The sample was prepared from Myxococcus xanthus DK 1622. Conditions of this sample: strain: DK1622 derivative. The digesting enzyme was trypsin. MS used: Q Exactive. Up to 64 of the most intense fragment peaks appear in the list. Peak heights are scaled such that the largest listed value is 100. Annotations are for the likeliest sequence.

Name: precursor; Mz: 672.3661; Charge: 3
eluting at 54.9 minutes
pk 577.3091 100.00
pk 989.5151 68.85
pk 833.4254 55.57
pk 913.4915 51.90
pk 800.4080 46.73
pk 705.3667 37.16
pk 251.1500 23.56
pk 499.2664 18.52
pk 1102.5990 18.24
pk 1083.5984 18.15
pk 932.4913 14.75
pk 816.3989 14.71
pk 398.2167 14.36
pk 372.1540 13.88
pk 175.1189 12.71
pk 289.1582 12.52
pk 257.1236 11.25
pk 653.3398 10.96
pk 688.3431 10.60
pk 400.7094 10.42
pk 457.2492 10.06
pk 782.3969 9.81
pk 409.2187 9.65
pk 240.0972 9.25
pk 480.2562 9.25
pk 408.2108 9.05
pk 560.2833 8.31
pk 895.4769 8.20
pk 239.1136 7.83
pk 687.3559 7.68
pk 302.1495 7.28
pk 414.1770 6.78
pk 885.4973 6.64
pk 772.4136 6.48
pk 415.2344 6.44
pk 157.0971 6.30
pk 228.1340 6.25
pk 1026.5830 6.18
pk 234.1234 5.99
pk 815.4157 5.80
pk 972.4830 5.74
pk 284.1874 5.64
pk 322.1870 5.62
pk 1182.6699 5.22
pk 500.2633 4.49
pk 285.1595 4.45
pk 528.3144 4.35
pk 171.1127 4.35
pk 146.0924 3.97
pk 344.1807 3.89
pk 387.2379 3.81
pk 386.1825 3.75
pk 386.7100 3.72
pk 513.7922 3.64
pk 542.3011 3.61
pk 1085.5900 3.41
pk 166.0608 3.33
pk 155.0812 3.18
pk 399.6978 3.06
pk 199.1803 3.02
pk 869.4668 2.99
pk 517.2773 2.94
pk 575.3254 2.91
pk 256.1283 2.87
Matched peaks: internal PG (155.0812), internal GV (157.0971), internal IG (171.1127), y1 (175.1189), internal VQ (228.1340), b2 (251.1500), internal TPG (256.1283), internal QQ (257.1236), y5++ (289.1582), internal PGF (302.1495), y2 (322.1870), y6-H2O++ (344.1807), internal HFT (386.1825), b3 (398.2167), b7++ (400.7094), y7-H2O++ (408.2108), y3 (409.2187), internal PGFI (415.2344), b8++ (457.2492), y4 (480.2562), b4 (499.2664), b9++ (513.7922), internal PGFII (528.3144), b10++ (542.3011), y5-NH3 (560.2833), y5 (577.3091), b6 (653.3398), y6-H2O (687.3559), y6-NH3 (688.3431), y6 (705.3667), a7 (772.4136), b7-H2O (782.3969), b7 (800.4080), y7-H2O (815.4157), y7-NH3 (816.3989), y7 (833.4254), a8 (885.4973), b8-H2O (895.4769), b8 (913.4915), y8 (932.4913), y9-NH3 (972.4830), y9 (989.5151), b9 (1026.5830), b10 (1083.5984), y10 (1102.5990), b11 (1182.6699)
Call: LHFTPGFIIGVQQPASFR (0.50); else LHFTPGFILGVQQPASFR (0.50)
I/L variants: identical fragment masses.